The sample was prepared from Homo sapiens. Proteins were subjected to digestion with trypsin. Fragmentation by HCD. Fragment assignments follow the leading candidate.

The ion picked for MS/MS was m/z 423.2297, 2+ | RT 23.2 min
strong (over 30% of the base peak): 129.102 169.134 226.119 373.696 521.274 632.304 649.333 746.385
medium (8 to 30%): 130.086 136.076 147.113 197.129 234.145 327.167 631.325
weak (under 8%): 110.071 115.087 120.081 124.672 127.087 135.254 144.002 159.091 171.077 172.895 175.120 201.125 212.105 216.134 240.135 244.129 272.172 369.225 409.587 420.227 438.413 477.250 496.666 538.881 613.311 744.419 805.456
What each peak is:
129.102	y1-H2O
130.086	y1-NH3
147.113	y1
159.091	immonium W
169.134	a2
197.129	b2
216.134	y2-H2O
226.119	int PQ
234.145	y2
327.167	int PQT
373.696	y6++
420.227	y3
521.274	y4
631.325	y5-H2O
632.304	y5-NH3
649.333	y5
746.385	y6
ID: VPQTWSK
Certainty: confident, 99%
Other possibilities: n/a
Modifications: none; Precursor error: +0.6 ppm; Explained intensity: 83%; Cleavages seen: 6 of 6; From protein: Inactive phospholipase D5 (PLD5, Q8N7P1); Protein's organism: Homo sapiens; Observed mass: 844.445 Da; Order not shown by the fragments: none